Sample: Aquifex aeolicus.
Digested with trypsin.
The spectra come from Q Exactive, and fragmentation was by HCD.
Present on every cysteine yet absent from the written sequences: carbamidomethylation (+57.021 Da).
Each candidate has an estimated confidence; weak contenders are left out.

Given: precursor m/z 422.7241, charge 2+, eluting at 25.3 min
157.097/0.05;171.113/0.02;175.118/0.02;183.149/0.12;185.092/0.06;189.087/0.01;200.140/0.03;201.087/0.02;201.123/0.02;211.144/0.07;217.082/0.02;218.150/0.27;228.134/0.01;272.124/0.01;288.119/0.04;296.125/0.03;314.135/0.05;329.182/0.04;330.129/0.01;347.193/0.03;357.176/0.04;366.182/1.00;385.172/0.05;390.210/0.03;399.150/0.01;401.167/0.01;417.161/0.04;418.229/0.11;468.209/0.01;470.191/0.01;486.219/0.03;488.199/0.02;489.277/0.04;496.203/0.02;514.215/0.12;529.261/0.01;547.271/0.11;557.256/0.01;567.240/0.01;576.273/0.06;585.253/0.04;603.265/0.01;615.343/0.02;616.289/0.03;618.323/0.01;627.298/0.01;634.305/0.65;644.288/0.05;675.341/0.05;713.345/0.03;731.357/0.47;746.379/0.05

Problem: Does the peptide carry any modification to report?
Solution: None to report.

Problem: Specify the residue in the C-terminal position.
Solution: K, lysine.

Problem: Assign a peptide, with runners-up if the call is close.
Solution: LPSEAEAK
Match probability: 0.99

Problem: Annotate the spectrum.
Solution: y2 (218.15); y3 (347.19); y4 (418.23); y5 (547.27); y6 (634.31); y7 (731.36); y7 2+ (366.18); b2 (211.14); b6 (627.30); y2-H2O (200.14); y2-NH3 (201.12); y3-H2O (329.18); y5-H2O (529.26); y6-H2O (616.29); y7-H2O (713.35); y7-H2O 2+ (357.18); a2 (183.15); internal PS-CO (157.10); internal PS (185.09); internal SE-CO (189.09); internal EA (201.09); internal SE (217.08); internal AEA (272.12); internal SEA (288.12); internal PSE-H2O (296.13); internal PSE (314.14); internal EAE (330.13); internal PSEA (385.17); internal EAEA (401.17); internal SEAE (417.16); internal PSEAE (514.22); internal PSEAEA (585.25)

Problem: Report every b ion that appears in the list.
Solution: b2 and b6.

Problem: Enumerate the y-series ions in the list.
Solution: y2, y3, y4, y5, y6 and y7.

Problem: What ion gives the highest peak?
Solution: The signal at m/z 366.182 is annotated y7 2+: the last 7 residues (PSEAEAK), charge 2+.

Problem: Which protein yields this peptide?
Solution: citrate synthase (unknown stereospecificity) (gltA, O66541), residues 46 to 53.